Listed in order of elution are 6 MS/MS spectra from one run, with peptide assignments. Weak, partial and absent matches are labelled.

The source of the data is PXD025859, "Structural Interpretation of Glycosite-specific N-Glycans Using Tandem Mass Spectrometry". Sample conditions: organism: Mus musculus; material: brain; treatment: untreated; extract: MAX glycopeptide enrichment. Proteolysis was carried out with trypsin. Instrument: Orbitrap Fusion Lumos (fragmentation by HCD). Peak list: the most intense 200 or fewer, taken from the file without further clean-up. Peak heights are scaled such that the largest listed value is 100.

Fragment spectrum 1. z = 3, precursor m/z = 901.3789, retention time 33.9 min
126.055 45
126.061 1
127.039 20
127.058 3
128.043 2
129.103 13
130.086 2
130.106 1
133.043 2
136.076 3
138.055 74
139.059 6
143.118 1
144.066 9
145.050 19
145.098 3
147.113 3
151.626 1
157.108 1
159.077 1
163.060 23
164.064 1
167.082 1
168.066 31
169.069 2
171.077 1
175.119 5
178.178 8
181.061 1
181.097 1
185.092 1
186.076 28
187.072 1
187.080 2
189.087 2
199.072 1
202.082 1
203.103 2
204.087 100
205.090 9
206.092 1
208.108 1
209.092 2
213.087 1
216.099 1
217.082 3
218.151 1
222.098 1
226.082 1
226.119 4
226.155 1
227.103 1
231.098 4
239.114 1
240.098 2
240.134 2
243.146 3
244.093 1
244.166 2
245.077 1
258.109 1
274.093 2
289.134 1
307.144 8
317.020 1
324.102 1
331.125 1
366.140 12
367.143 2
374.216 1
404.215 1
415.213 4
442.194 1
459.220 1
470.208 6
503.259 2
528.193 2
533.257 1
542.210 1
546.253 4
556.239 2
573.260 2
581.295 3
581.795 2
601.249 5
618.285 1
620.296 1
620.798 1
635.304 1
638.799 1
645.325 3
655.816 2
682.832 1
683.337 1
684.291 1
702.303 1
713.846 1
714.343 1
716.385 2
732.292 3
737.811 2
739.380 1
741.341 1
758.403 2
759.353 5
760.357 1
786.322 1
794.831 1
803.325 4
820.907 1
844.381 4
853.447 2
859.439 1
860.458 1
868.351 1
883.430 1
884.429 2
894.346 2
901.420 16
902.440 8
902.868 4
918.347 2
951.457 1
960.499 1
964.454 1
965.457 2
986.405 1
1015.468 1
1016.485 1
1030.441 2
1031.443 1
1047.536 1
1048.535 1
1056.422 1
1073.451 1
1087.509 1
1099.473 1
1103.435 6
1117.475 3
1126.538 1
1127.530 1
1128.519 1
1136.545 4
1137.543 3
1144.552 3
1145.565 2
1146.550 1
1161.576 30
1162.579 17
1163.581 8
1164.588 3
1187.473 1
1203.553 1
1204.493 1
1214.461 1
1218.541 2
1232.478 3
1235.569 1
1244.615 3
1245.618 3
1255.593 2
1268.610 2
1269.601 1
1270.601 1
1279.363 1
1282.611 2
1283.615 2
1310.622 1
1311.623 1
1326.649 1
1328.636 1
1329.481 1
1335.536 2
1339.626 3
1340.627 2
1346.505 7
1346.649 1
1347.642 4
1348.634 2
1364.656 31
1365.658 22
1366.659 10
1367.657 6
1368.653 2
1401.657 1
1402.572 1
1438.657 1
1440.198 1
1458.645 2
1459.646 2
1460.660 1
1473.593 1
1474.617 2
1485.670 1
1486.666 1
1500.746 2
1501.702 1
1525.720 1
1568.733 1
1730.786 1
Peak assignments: y1 +K at 147.11 | y3 +HM at 415.21 | y4 +M at 546.25 | y5 +V at 645.33 | y6 +L at 758.40 | y8 +TT at 960.50 | y9 +S at 1047.54 | b8 at 884.43 | b9 +M at 1015.47 | y1-H2O at 129.10 | y1-NH3 at 130.09 | ox HexNAc fragment at 138.06 | ox HexNAc fragment at 144.07 | ox HexNAc-2H2O at 168.07 | ox HexNAc-H2O at 186.08 | ox HexNAc at 204.09 | ox HexHexNAc at 366.14 | ox Hex2HexNAc at 528.19 | Y0^2+ at 581.30 | Y0 at 1161.58 | Y1 at 1364.66 | int(ST-H2O) at 171.08 | int(TT-H2O) at 185.09 | int(ST) at 189.09 | int(TT) at 203.10 | y1-H2O M+1 at 130.11 | ox HexNAc fragment M+1 at 139.06 | ox HexNAc-2H2O M+1 at 169.07 | ox HexNAc-H2O M+1 at 187.08 | ox HexNAc M+1 at 205.09 | ox HexNAc M+2 at 206.09 | ox HexHexNAc M+1 at 367.14 | Y0^2+ M+1 at 581.80 | y9 M+1 at 1048.54 | Y0 M+1 at 1162.58 | Y0 M+2 at 1163.58 | Y0 M+3 at 1164.59 | Y1 M+1 at 1365.66 | Y1 M+2 at 1366.66 | Y1 M+3 at 1367.66
Peptide call: N[+1540.5285]STTLVMHMK
Confidence: fairly confident
PTMs: an N-glycan of composition HexNAc2Hex7 on N1
Intensity explained: 52%
Bond coverage: 8 of 9

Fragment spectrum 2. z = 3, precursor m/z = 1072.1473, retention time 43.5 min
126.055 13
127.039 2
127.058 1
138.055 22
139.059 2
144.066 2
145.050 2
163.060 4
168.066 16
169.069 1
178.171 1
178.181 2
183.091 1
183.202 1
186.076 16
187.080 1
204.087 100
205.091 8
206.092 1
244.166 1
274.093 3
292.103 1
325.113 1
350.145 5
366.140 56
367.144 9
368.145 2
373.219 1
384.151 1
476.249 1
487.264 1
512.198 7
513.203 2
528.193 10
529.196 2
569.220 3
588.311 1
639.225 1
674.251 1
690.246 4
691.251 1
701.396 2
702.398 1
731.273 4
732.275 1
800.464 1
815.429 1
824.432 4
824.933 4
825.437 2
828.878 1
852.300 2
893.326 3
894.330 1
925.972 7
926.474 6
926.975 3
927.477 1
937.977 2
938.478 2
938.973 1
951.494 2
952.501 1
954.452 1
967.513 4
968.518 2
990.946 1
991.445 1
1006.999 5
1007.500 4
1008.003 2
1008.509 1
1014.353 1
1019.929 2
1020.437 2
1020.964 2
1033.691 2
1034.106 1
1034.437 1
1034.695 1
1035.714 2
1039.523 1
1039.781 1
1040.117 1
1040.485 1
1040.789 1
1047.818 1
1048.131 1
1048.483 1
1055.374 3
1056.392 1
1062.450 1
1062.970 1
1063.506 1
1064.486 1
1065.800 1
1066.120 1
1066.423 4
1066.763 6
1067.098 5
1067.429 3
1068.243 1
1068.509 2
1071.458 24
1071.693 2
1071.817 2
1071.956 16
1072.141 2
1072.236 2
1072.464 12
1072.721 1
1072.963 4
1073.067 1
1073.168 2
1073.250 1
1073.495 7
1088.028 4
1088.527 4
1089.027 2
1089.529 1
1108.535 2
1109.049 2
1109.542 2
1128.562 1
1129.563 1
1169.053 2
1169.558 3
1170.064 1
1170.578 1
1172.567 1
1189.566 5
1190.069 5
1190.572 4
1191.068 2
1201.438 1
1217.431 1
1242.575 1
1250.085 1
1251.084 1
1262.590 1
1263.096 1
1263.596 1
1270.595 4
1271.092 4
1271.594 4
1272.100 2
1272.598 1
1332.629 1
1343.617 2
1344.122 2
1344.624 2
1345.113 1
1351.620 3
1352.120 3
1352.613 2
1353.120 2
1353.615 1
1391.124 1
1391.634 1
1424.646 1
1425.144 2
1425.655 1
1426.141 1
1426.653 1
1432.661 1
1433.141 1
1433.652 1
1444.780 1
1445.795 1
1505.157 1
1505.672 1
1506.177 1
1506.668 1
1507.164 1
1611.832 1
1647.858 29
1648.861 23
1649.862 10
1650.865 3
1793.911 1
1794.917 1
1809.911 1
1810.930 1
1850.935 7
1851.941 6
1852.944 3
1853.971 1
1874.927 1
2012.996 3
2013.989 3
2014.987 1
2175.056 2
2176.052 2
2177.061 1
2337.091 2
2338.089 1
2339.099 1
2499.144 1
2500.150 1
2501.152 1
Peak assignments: y3 +PTR at 373.22 | y5 +TN at 588.31 | y6 +I at 701.40 | y7 +V at 800.46 | ox HexNAc fragment at 138.06 | ox HexNAc fragment at 144.07 | ox HexNAc-2H2O at 168.07 | ox HexNAc-H2O at 186.08 | ox HexNAc at 204.09 | ox HexHexNAc at 366.14 | ox HexHexNAcFuc at 512.20 | ox Hex2HexNAc at 528.19 | Y1^2+ at 824.43 | Y2^2+ at 925.97 | Y3^2+ at 1007.00 | Y4^2+ at 1088.03 | Y5^2+ at 1169.05 | Y0 at 1444.78 | Y1 at 1647.86 | Y1+Fuc at 1793.91 | Y2 at 1850.94 | Y3 at 2013.00 | Y4 at 2175.06 | Y5 at 2337.09 | prec^3+ at 1071.82 | ox HexNAc fragment M+1 at 139.06 | ox HexNAc-2H2O M+1 at 169.07 | ox HexNAc-H2O M+1 at 187.08 | ox HexNAc M+1 at 205.09 | ox HexNAc M+2 at 206.09 | ox HexHexNAc M+1 at 367.14 | ox HexHexNAc M+2 at 368.15 | ox HexHexNAcFuc M+1 at 513.20 | ox Hex2HexNAc M+1 at 529.20 | y6 M+1 at 702.40 | Y1^2+ M+1 at 824.93 | Y1^2+ M+2 at 825.44 | Y2^2+ M+1 at 926.47 | Y2^2+ M+2 at 926.98 | Y2^2+ M+3 at 927.48 | Y3^2+ M+1 at 1007.50 | Y3^2+ M+2 at 1008.00 | Y3^2+ M+3 at 1008.51 | Y4^2+ M+1 at 1088.53 | Y4^2+ M+2 at 1089.03 | Y4^2+ M+3 at 1089.53 | Y5^2+ M+1 at 1169.56 | Y5^2+ M+2 at 1170.06 | Y0 M+1 at 1445.80 | Y1 M+1 at 1648.86 | Y1 M+2 at 1649.86 | Y1 M+3 at 1650.87 | Y1+Fuc M+1 at 1794.92 | Y2 M+1 at 1851.94 | Y2 M+2 at 1852.94 | Y3 M+1 at 2013.99 | Y3 M+2 at 2014.99 | Y4 M+1 at 2176.05 | Y4 M+2 at 2177.06 | Y5 M+1 at 2338.09 | Y5 M+2 at 2339.10
Peptide call: ANSTGTLVITNPTR, glycosylated (about 1769 Da of glycan, composition uncertain), taking the precursor as the M+1 isotope peak
Confidence: fairly confident

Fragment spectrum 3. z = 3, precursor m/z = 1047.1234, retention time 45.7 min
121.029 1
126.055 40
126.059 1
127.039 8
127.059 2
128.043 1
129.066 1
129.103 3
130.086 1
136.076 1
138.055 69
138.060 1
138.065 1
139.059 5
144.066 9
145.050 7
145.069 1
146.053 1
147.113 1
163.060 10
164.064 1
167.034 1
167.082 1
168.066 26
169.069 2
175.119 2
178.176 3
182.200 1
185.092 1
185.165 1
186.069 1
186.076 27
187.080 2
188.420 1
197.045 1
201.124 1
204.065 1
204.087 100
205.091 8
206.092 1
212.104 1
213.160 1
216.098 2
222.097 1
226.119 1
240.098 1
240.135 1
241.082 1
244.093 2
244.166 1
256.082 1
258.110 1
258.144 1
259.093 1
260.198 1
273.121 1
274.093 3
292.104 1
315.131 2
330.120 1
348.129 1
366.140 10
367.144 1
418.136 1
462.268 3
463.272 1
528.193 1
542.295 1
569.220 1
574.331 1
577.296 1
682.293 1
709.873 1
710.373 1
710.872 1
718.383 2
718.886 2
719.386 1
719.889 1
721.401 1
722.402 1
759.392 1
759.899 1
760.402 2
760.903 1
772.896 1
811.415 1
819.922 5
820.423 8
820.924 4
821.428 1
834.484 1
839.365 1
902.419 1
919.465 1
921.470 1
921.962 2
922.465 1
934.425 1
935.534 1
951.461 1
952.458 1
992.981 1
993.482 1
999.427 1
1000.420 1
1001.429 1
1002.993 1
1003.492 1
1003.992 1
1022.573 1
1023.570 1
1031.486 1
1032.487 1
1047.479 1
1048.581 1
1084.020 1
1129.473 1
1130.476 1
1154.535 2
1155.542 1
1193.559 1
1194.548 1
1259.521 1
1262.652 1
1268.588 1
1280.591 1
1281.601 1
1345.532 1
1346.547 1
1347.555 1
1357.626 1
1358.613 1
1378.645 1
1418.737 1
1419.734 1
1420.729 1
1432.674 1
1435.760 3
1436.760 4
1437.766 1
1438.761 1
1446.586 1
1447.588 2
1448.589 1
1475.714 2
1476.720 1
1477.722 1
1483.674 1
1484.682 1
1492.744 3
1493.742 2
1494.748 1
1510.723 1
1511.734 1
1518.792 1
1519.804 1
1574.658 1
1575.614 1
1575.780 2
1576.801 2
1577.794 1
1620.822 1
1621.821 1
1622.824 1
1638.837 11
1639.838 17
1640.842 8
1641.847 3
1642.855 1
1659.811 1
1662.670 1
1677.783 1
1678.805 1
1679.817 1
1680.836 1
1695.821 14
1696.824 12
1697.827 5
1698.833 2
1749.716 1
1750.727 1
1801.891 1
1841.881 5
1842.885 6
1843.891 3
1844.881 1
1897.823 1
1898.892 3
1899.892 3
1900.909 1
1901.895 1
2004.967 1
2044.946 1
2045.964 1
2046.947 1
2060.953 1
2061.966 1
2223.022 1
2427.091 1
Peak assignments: y1 +K at 147.11 | y5 at 574.33 | y6 +F at 721.40 | y1-H2O at 129.10 | ox HexNAc fragment at 138.06 | ox HexNAc fragment at 144.07 | ox HexNAc-2H2O at 168.07 | ox HexNAc-H2O at 186.08 | ox HexNAc at 204.09 | ox HexHexNAc at 366.14 | ox Hex2HexNAc at 528.19 | Y0^2+ at 718.38 | Y1^2+ at 819.92 | Y0 at 1435.76 | Y1 at 1638.84 | Y2 at 1841.88 | ox HexNAc fragment M+1 at 139.06 | ox HexNAc fragment M+1 at 145.07 | ox HexNAc-2H2O M+1 at 169.07 | ox HexNAc-H2O M+1 at 187.08 | ox HexNAc M+1 at 205.09 | ox HexNAc M+2 at 206.09 | ox HexHexNAc M+1 at 367.14 | Y0^2+ M+1 at 718.89 | Y0^2+ M+2 at 719.39 | Y0^2+ M+3 at 719.89 | y6 M+1 at 722.40 | Y1^2+ M+1 at 820.42 | Y1^2+ M+2 at 820.92 | Y1^2+ M+3 at 821.43 | Y0 M+1 at 1436.76 | Y0 M+2 at 1437.77 | Y0 M+3 at 1438.76 | Y1 M+1 at 1639.84 | Y1 M+2 at 1640.84 | Y1 M+3 at 1641.85 | Y2 M+1 at 1842.89 | Y2 M+2 at 1843.89 | Y2 M+3 at 1844.88
Peptide call: GELN[+1702.5813]STLFSSRPK with an M+1 precursor
Confidence: fairly confident
PTMs: an N-glycan of composition HexNAc2Hex8 on N4
Intensity explained: 60%
Bond coverage: 3 of 12

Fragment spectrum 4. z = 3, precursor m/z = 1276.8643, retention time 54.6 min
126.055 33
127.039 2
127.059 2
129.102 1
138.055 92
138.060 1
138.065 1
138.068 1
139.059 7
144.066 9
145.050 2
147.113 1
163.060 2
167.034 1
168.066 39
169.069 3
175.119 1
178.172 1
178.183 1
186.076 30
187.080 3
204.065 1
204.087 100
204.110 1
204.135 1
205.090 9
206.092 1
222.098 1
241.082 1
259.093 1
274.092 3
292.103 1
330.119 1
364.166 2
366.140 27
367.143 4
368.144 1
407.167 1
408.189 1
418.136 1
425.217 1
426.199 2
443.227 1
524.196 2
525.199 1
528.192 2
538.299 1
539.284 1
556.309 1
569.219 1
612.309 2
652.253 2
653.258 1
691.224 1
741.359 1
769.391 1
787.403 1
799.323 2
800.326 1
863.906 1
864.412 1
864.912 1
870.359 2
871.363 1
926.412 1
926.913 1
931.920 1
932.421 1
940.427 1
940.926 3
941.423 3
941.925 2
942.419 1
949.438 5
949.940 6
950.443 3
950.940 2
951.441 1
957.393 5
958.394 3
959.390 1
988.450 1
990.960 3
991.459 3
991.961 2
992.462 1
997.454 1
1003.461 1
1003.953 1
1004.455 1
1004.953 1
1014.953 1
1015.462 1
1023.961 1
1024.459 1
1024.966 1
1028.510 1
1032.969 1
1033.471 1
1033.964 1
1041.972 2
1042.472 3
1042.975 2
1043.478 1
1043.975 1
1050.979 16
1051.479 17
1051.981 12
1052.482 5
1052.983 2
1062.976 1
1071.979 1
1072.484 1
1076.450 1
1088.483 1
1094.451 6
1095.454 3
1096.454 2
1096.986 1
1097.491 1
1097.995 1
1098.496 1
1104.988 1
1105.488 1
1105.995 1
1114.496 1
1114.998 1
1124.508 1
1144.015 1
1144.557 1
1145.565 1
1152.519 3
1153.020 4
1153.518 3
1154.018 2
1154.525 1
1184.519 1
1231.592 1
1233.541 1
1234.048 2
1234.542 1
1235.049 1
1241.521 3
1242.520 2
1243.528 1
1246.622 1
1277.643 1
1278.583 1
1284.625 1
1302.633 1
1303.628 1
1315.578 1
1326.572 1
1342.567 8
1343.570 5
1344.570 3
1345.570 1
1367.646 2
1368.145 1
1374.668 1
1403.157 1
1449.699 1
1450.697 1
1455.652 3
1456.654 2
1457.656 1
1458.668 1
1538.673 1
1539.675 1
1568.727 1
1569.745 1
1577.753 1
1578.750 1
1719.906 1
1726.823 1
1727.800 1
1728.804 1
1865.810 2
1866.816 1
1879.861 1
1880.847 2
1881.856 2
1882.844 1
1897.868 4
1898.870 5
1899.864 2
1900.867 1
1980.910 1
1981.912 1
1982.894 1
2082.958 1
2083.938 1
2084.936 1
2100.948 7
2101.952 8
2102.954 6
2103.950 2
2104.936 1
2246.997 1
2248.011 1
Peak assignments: y3 +C[+57.0215]GK at 364.17 | y4 +C[+57.0215] at 524.20 | y5 +Q at 652.25 | y6 +F at 799.32 | y7 +A at 870.36 | y8 +S at 957.39 | y9 +H at 1094.45 | y10 +F at 1241.52 | y11 +T at 1342.57 | y12 +I at 1455.65 | y15^2+ +GTL at 863.91 | y1-H2O at 129.10 | b5-NH3 at 426.20 | b6-NH3 at 539.28 | ox HexNAc fragment at 138.06 | ox HexNAc fragment at 144.07 | ox HexNAc-2H2O at 168.07 | ox HexNAc-H2O at 186.08 | ox HexNAc at 204.09 | ox HexHexNAc at 366.14 | ox Hex2HexNAc at 528.19 | Y0^2+ at 949.44 | Y1^2+ at 1050.98 | Y2^2+ at 1152.52 | Y3^2+ at 1233.54 | Y0 at 1897.87 | Y1 at 2100.95 | ox HexNAc-2H2O M+1 at 169.07 | ox HexNAc-H2O M+1 at 187.08 | ox HexNAc M+1 at 205.09 | ox HexNAc M+2 at 206.09 | ox HexHexNAc M+1 at 367.14 | ox HexHexNAc M+2 at 368.14 | y4 M+1 at 525.20 | y5 M+1 at 653.26 | y6 M+1 at 800.33 | y15^2+ M+1 at 864.41 | y15^2+ M+2 at 864.91 | y7 M+1 at 871.36 | Y0^2+ M+1 at 949.94 | Y0^2+ M+2 at 950.44 | Y0^2+ M+3 at 950.94 | y8 M+1 at 958.39 | y8 M+2 at 959.39 | Y1^2+ M+1 at 1051.48 | Y1^2+ M+2 at 1051.98 | Y1^2+ M+3 at 1052.48 | y9 M+1 at 1095.45 | y9 M+2 at 1096.45 | Y2^2+ M+1 at 1153.02 | Y2^2+ M+2 at 1153.52 | Y2^2+ M+3 at 1154.02 | Y3^2+ M+1 at 1234.05 | Y3^2+ M+2 at 1234.54 | Y3^2+ M+3 at 1235.05 | y10 M+1 at 1242.52 | y10 M+2 at 1243.53 | y11 M+1 at 1343.57 | y11 M+2 at 1344.57 | y11 M+3 at 1345.57 | y12 M+1 at 1456.65 | y12 M+2 at 1457.66 | y12 M+3 at 1458.67 | Y0 M+1 at 1898.87 | Y0 M+2 at 1899.86 | Y0 M+3 at 1900.87 | Y1 M+1 at 2101.95 | Y1 M+2 at 2102.95 | Y1 M+3 at 2103.95
Peptide call: GNGTLITFHSAFQC[+57.0215]C[+57.0215]GK plus an N-glycan near 1931 Da; its composition is open
Confidence: fairly confident

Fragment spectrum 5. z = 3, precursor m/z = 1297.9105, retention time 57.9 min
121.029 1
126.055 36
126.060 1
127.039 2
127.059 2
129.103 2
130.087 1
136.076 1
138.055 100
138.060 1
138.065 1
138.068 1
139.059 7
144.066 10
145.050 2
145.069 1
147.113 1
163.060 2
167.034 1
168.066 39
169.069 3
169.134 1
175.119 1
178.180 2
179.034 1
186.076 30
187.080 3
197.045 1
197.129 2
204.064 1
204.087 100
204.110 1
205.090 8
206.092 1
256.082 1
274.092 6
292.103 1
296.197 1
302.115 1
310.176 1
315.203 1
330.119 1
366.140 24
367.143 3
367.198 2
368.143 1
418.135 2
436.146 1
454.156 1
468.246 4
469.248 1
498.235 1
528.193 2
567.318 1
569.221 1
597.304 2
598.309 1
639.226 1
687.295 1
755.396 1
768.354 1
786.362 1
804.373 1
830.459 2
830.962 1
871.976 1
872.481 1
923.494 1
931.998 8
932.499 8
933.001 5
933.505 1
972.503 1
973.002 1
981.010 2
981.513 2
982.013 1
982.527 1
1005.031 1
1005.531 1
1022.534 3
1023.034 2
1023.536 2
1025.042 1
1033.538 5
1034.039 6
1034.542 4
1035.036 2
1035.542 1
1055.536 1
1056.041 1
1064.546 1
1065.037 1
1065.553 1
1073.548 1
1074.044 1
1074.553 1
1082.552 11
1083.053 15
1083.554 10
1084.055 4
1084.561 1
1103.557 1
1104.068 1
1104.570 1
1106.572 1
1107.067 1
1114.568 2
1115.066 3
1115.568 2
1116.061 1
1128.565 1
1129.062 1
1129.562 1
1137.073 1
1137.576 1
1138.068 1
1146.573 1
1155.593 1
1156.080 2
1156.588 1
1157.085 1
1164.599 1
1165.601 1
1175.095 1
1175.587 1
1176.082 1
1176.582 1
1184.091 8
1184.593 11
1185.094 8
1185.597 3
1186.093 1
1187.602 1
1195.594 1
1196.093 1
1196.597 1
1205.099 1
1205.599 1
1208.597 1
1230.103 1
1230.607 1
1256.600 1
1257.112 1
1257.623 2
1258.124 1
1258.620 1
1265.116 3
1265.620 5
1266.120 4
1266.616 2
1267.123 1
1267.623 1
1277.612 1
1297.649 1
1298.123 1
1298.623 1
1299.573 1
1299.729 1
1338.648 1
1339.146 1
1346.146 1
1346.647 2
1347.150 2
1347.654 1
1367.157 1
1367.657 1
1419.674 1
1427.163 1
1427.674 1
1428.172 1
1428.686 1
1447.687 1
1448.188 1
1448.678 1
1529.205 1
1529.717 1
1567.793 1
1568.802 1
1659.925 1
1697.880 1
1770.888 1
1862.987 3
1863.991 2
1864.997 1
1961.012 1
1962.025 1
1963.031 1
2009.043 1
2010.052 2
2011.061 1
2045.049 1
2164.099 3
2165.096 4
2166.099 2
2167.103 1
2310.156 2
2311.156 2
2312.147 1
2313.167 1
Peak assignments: y1 +K at 147.11 | y3 +GY at 367.20 | y4 +T at 468.25 | y15^2+ at 830.46 | b4 at 498.24 | b5 +V at 597.30 | y1-H2O at 129.10 | ox HexNAc fragment at 138.06 | ox HexNAc fragment at 144.07 | ox HexNAc-2H2O at 168.07 | ox HexNAc-H2O at 186.08 | ox HexNAc at 204.09 | ox HexHexNAc at 366.14 | ox Hex2HexNAc at 528.19 | Y0^2+ at 981.01 | Y1^2+ at 1082.55 | Y2^2+ at 1184.09 | Y2+Fuc^2+ at 1257.11 | Y3^2+ at 1265.12 | Y4^2+ at 1346.15 | Y1 at 2164.10 | Y1+Fuc at 2310.16 | int(PV-CO) at 169.13 | int(PV) at 197.13 | int(PVV) at 296.20 | ox HexNAc fragment M+1 at 145.07 | ox HexNAc-2H2O M+1 at 169.07 | ox HexNAc-H2O M+1 at 187.08 | ox HexNAc M+1 at 205.09 | ox HexNAc M+2 at 206.09 | ox HexHexNAc M+1 at 367.14 | ox HexHexNAc M+2 at 368.14 | y4 M+1 at 469.25 | b5 M+1 at 598.31 | y15^2+ M+1 at 830.96 | Y0^2+ M+1 at 981.51 | Y0^2+ M+2 at 982.01 | Y1^2+ M+1 at 1083.05 | Y1^2+ M+2 at 1083.55 | Y1^2+ M+3 at 1084.06 | Y2^2+ M+1 at 1184.59 | Y2^2+ M+2 at 1185.09 | Y2^2+ M+3 at 1185.60 | Y2+Fuc^2+ M+1 at 1257.62 | Y2+Fuc^2+ M+2 at 1258.12 | Y2+Fuc^2+ M+3 at 1258.62 | Y3^2+ M+1 at 1265.62 | Y3^2+ M+2 at 1266.12 | Y3^2+ M+3 at 1266.62 | Y4^2+ M+1 at 1346.65 | Y4^2+ M+2 at 1347.15 | Y4^2+ M+3 at 1347.65 | Y1 M+1 at 2165.10 | Y1 M+2 at 2166.10 | Y1 M+3 at 2167.10 | Y1+Fuc M+1 at 2311.16 | Y1+Fuc M+2 at 2312.15 | Y1+Fuc M+3 at 2313.17
Peptide call: WDPVVPLRNESTVTGYK plus an N-glycan near 1931 Da; its composition is open
Confidence: fairly confident

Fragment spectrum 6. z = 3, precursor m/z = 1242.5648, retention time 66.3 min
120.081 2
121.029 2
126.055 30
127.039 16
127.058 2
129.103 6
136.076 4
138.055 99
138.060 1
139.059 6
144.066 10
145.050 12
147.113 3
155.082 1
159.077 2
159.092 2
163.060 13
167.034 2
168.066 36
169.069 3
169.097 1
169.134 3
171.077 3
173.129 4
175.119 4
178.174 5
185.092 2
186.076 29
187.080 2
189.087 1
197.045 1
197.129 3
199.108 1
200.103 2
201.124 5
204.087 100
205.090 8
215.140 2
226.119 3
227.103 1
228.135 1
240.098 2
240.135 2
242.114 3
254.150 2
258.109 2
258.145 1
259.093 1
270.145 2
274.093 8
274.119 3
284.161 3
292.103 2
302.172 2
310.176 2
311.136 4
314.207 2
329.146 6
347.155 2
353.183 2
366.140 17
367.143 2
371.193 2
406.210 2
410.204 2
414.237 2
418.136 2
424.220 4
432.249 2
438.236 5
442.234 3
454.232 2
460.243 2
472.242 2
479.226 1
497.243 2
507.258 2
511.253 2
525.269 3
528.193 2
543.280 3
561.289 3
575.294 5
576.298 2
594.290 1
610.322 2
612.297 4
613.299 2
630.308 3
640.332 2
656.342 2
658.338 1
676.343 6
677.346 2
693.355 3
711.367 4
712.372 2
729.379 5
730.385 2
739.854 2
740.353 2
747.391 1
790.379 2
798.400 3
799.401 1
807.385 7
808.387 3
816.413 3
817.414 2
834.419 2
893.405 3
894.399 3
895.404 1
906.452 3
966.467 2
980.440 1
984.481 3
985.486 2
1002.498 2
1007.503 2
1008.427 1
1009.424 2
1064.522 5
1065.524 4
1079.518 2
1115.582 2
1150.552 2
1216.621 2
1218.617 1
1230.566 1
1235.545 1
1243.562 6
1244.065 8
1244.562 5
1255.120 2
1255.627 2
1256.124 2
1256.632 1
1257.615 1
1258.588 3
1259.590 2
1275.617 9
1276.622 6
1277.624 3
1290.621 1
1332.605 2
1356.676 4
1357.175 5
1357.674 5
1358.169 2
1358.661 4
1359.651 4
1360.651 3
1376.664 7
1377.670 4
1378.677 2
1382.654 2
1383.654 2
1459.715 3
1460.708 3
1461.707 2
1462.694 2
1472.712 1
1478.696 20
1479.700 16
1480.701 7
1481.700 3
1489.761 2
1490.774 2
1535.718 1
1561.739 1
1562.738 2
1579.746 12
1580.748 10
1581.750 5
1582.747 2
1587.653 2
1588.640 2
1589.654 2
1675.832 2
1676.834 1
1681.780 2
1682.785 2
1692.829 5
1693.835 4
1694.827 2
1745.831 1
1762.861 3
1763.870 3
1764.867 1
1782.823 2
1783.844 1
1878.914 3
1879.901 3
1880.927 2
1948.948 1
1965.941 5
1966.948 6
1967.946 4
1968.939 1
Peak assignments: -
Peptide call: no peptide assigned